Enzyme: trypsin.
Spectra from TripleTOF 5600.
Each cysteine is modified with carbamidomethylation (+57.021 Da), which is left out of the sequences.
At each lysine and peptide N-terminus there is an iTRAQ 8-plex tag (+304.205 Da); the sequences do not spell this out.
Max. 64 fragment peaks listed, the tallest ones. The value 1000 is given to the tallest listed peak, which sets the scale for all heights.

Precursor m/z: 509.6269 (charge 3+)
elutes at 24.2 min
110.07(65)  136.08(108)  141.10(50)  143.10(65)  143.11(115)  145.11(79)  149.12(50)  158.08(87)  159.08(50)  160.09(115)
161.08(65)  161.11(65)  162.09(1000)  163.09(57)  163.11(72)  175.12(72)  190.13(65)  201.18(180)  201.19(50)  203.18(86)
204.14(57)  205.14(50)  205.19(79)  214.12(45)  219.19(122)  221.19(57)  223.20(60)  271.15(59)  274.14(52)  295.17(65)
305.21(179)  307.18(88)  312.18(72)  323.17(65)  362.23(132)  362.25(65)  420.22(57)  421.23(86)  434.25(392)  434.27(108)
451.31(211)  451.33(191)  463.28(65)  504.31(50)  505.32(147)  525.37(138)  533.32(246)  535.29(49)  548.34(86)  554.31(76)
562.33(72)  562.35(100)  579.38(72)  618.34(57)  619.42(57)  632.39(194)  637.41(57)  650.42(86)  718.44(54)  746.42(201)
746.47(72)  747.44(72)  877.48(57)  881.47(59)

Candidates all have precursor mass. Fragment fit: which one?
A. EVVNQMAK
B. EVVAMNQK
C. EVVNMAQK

Choice C (EVVNMAQK). b and y ions matched to peaks: 5 for A, 5 for B and 8 for C.

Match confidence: 0.99
Fragment ions: y1 = 451.31; y2 = 579.38; y3 = 650.42; b1 = 434.25; b2 = 533.32; b3 = 632.39; b4 = 746.42; b5 = 877.48; y2-NH3 = 562.35; a2 = 505.32; a4 = 718.44